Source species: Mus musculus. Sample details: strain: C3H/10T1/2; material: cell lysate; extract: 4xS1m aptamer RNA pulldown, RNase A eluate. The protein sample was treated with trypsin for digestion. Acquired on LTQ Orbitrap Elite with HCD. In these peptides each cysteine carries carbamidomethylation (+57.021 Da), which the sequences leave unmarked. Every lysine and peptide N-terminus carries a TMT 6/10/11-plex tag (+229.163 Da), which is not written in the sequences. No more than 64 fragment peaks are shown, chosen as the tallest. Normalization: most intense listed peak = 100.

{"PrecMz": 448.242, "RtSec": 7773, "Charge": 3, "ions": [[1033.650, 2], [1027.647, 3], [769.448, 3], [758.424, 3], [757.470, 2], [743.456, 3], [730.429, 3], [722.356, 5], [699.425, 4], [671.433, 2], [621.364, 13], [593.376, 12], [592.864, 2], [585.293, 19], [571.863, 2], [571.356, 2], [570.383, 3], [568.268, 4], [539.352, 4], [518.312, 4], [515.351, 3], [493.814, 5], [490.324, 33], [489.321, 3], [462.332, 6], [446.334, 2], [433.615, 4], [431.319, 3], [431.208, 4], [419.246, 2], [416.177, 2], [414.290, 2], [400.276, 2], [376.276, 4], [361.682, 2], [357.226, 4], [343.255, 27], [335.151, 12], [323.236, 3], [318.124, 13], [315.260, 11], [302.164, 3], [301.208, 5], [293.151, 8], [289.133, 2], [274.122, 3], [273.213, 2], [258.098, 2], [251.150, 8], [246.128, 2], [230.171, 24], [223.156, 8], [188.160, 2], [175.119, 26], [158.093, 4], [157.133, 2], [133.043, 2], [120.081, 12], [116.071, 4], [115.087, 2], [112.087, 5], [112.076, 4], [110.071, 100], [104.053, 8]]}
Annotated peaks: {"104.053": "immonium M", "110.071": "immonium H", "112.087": "immonium R-17", "120.081": "immonium F", "133.043": "immonium C(cam)", "158.093": "y(1)-17", "175.119": "y(1)", "223.156": "int(HL-28)", "230.171": "whole tag", "246.128": "int(LC-28)", "251.150": "int(HL)", "274.122": "int(LC)", "293.151": "y(4)^2+", "315.260": "a(1)", "318.124": "y(2)-17", "335.151": "y(2)", "343.255": "b(1)", "361.682": "y(5)^2+", "416.177": "int(FMH)", "431.208": "y(3)-17", "462.332": "a(2)", "490.324": "b(2)", "568.268": "y(4)-17", "585.293": "y(4)", "593.376": "a(3)", "621.364": "b(3)", "722.356": "y(5)", "730.429": "a(4)", "758.424": "b(4)"}
Candidate sequences:
* IFMHHLCR | almost certain, 99%
PTMs: only the fixed ones | Calculated mass: 1341.7001 Da | Share of listed intensity explained: 80% | Bonds covered: 6 of 7 | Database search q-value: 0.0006 | Organism: Mus musculus | Order not shown by the fragments: H5-L6